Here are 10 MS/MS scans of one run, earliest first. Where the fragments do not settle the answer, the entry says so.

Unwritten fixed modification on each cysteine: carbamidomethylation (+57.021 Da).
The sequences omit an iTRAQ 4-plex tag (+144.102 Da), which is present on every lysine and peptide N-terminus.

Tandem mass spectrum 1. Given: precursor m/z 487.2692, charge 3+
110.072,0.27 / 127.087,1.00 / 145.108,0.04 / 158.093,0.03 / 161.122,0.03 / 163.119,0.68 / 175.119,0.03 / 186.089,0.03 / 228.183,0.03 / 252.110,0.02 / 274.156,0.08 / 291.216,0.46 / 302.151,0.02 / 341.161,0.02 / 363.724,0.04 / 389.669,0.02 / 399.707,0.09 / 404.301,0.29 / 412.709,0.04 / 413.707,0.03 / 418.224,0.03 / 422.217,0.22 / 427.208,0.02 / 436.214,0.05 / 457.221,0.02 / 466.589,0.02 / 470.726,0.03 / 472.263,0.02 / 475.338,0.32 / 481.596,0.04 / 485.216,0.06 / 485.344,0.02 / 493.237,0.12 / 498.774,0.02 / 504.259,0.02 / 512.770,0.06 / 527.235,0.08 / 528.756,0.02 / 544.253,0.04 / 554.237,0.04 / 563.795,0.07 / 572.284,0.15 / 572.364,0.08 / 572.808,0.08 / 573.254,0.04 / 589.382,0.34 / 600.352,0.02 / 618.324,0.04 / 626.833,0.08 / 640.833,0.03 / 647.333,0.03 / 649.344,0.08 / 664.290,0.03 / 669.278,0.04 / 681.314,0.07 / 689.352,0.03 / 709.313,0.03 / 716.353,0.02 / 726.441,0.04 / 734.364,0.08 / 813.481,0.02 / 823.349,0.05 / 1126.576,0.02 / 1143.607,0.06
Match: unassigned

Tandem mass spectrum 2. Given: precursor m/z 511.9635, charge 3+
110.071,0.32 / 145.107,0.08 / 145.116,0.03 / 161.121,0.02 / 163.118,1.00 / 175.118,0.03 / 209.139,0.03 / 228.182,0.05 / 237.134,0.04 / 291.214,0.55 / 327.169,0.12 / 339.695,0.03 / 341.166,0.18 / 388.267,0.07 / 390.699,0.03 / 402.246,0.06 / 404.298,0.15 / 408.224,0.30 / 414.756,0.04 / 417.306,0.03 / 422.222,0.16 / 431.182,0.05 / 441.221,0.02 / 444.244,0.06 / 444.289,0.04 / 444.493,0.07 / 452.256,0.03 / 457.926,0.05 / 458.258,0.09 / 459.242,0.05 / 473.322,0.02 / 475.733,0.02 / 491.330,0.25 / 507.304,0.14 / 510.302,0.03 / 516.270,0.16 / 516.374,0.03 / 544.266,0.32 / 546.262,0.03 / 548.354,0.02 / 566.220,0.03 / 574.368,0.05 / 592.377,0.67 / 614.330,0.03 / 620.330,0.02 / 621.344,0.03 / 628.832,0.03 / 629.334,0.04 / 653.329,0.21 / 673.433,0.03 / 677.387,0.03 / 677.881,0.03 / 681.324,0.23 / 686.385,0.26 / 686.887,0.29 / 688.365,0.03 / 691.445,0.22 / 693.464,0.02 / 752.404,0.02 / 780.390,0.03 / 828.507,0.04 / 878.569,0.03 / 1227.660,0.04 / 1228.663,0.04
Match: no confident match

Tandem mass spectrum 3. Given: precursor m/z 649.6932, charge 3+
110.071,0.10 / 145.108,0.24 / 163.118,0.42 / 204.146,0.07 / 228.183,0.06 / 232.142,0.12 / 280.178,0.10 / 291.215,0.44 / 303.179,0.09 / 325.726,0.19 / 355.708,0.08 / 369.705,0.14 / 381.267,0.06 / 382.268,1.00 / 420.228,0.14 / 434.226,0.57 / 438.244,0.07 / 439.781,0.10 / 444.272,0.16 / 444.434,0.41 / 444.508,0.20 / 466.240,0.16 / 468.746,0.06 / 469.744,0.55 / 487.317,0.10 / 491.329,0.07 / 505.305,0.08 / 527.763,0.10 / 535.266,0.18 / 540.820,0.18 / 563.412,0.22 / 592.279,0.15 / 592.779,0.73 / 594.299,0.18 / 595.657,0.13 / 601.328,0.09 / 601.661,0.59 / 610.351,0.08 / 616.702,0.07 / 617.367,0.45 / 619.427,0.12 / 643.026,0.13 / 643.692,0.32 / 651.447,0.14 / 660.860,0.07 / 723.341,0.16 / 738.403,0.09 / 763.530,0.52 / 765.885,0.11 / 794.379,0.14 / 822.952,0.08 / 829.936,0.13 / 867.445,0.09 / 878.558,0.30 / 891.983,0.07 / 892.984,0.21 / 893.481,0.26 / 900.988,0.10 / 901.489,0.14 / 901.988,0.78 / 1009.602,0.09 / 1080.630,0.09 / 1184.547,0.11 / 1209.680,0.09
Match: unknown

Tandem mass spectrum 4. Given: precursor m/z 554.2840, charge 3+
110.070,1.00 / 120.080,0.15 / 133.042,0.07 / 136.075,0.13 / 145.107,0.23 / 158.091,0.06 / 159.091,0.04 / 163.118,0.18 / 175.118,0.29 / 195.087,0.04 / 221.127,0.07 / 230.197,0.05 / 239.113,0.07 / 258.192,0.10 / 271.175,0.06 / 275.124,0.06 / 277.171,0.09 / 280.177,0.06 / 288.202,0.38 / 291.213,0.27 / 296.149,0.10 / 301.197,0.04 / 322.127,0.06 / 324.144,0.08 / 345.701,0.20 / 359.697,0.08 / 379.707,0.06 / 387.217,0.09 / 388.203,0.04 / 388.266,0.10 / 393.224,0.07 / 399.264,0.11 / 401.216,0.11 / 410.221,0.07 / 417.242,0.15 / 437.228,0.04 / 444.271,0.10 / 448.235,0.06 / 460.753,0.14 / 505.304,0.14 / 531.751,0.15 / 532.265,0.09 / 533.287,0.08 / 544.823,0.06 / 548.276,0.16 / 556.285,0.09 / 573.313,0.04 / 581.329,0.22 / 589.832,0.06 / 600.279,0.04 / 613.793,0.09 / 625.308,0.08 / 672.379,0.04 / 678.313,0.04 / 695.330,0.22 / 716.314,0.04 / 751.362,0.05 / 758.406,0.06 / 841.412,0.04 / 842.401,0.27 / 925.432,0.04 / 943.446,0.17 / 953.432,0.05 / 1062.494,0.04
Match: not identified

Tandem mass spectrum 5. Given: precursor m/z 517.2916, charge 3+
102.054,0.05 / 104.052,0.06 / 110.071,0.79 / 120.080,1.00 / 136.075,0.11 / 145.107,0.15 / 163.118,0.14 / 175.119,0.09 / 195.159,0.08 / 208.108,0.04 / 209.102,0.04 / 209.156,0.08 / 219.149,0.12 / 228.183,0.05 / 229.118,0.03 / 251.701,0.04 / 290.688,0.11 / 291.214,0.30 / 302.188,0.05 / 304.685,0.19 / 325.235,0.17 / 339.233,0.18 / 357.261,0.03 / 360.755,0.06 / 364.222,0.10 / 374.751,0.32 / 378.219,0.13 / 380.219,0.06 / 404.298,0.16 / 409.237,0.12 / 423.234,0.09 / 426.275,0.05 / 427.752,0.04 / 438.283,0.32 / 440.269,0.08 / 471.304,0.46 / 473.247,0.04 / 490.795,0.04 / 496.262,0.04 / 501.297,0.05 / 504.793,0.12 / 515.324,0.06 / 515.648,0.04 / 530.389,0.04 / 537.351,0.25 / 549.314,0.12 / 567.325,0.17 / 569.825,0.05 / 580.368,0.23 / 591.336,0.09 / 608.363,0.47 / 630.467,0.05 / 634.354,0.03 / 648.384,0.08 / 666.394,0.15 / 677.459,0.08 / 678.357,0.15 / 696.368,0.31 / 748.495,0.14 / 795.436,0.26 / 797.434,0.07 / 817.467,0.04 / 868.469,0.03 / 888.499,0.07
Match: LVNHFVEEFK (prob. 98%)
Molecular formula: C68[13C]6H112N16[15N]2O18
Matched peaks:
102.054,0.05 "immonium E" / 104.052,0.06 "unassigned" / 110.071,0.79 "immonium H" / 120.080,1.00 "immonium F" / 136.075,0.11 "unassigned" / 145.107,0.15 "intact tag" / 163.118,0.14 "unassigned" / 175.119,0.09 "unassigned" / 195.159,0.08 "unassigned" / 208.108,0.04 "unassigned" / 209.102,0.04 "unassigned" / 209.156,0.08 "unassigned" / 219.149,0.12 "unassigned" / 228.183,0.05 "unassigned" / 229.118,0.03 "int VE" / 251.701,0.04 "unassigned" / 290.688,0.11 "unassigned" / 291.214,0.30 "y1" / 302.188,0.05 "unassigned" / 304.685,0.19 "b4^2+" / 325.235,0.17 "unassigned" / 339.233,0.18 "unassigned" / 357.261,0.03 "b2" / 360.755,0.06 "unassigned" / 364.222,0.10 "unassigned" / 374.751,0.32 "unassigned" / 378.219,0.13 "b5^2+" / 380.219,0.06 "unassigned" / 404.298,0.16 "unassigned" / 409.237,0.12 "unassigned" / 423.234,0.09 "unassigned" / 426.275,0.05 "unassigned" / 427.752,0.04 "b6^2+" / 438.283,0.32 "y2" / 440.269,0.08 "unassigned" / 471.304,0.46 "b3" / 473.247,0.04 "unassigned" / 490.795,0.04 "unassigned" / 496.262,0.04 "unassigned" / 501.297,0.05 "unassigned" / 504.793,0.12 "unassigned" / 515.324,0.06 "unassigned" / 515.648,0.04 "unassigned" / 530.389,0.04 "unassigned" / 537.351,0.25 "unassigned" / 549.314,0.12 "y3-18" / 567.325,0.17 "y3" / 569.825,0.05 "unassigned" / 580.368,0.23 "a4" / 591.336,0.09 "b4-17" / 608.363,0.47 "b4" / 630.467,0.05 "unassigned" / 634.354,0.03 "unassigned" / 648.384,0.08 "unassigned" / 666.394,0.15 "unassigned" / 677.459,0.08 "unassigned" / 678.357,0.15 "y4-18" / 696.368,0.31 "y4" / 748.495,0.14 "unassigned" / 795.436,0.26 "y5" / 797.434,0.07 "unassigned" / 817.467,0.04 "unassigned" / 868.469,0.03 "unassigned" / 888.499,0.07 "unassigned"

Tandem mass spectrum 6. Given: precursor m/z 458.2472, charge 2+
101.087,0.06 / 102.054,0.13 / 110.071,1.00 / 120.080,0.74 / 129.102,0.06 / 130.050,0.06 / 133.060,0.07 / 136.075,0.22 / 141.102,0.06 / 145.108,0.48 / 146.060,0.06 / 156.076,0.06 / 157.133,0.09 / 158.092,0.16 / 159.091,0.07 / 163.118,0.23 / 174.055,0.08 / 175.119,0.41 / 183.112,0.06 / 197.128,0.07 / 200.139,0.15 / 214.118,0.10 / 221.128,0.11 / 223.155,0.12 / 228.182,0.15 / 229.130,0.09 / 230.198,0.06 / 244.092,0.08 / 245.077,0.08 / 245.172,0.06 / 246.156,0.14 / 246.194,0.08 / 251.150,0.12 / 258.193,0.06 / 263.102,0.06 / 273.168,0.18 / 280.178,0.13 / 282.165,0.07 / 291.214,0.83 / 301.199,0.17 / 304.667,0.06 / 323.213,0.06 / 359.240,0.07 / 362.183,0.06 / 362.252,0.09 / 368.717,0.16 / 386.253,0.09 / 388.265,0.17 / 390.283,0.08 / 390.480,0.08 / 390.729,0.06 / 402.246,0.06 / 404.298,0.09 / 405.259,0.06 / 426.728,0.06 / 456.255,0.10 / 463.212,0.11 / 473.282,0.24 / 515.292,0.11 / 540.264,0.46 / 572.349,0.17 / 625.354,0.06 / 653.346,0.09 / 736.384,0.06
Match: unknown

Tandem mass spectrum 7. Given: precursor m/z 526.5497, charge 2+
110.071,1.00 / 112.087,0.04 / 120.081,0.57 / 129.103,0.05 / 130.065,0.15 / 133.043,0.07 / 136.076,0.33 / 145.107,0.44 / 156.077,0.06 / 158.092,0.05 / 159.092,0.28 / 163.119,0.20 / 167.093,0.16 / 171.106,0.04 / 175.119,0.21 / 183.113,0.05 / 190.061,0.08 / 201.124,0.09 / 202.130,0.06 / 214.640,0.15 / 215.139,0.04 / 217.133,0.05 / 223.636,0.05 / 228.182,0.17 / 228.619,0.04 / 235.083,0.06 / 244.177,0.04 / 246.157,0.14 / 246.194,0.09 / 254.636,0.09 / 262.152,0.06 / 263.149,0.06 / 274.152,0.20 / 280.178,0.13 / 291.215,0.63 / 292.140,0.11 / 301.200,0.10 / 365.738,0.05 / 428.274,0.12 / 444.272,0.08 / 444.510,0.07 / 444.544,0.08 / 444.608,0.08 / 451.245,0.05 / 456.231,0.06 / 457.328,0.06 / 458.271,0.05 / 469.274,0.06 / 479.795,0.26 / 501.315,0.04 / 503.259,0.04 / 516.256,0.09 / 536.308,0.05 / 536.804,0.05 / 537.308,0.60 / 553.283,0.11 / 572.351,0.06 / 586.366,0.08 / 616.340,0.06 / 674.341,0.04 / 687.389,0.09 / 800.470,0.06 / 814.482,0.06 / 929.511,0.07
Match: no reliable match

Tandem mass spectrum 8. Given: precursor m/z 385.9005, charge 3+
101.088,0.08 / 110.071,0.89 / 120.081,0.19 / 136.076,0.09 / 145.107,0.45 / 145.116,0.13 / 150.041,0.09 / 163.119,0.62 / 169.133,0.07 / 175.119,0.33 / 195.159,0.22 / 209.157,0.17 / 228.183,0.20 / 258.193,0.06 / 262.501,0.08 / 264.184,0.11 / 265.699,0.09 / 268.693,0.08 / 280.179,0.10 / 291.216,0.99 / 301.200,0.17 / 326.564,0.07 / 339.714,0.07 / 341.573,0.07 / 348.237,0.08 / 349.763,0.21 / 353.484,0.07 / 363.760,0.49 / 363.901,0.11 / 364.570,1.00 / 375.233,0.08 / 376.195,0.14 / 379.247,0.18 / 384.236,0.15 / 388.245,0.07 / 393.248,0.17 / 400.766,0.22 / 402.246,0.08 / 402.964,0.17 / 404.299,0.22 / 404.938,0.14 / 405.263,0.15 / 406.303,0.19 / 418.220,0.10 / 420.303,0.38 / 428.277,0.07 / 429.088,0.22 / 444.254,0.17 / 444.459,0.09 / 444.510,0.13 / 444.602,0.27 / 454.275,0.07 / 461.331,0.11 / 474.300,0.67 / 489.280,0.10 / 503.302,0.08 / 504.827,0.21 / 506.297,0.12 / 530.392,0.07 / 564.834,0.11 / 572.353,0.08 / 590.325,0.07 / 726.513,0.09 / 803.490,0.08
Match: not identified

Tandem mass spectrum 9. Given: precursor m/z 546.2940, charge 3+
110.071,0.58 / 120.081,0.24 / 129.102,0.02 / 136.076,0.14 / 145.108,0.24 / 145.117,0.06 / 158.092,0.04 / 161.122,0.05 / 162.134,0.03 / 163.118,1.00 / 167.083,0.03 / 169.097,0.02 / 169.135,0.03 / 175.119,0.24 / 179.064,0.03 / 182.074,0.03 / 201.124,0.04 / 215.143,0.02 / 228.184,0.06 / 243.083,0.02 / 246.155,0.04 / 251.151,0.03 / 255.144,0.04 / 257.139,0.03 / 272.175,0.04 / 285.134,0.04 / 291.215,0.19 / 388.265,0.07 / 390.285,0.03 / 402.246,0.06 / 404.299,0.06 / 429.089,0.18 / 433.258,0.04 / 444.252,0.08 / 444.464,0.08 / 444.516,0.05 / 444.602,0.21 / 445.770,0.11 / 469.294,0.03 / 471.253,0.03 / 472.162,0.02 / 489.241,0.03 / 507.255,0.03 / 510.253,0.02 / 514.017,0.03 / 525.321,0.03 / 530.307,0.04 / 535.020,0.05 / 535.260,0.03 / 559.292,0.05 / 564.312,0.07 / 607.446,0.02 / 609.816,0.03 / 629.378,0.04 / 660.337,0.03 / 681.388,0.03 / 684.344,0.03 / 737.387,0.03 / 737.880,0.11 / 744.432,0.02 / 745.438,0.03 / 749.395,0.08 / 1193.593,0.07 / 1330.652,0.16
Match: unknown

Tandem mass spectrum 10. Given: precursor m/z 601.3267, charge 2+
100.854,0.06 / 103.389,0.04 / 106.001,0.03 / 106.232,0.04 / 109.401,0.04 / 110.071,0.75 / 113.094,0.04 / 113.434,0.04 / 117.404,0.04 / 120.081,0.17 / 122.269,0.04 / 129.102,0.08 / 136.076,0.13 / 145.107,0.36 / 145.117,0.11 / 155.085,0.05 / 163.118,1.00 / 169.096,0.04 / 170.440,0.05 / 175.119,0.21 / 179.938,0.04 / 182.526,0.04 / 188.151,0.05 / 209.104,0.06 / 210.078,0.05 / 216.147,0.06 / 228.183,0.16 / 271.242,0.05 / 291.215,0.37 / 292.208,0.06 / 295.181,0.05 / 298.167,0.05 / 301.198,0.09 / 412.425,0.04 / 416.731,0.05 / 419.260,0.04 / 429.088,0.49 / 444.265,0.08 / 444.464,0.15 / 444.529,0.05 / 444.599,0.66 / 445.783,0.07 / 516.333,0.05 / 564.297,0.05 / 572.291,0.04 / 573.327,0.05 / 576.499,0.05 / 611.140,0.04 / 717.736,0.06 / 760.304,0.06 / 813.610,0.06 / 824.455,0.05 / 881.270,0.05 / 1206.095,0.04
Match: none found

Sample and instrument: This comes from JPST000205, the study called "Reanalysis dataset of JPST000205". The sample material stems from Homo sapiens. Quantitative proteomics comparing a metastatic clone of the colorectal cancer cell line HCT116 with its non-metastatic parent clone. Samples were iTRAQ 4-plex labelled (metastatic: 116/117. Sample details: strain: HCT116; material: cells; health: colorectal cancer; itraq mix: metastatic clone (116, 117) vs non-metastatic parent clone (114, 115). Protease for the digest: trypsin. The mass spectrometer was LTQ Orbitrap Velos.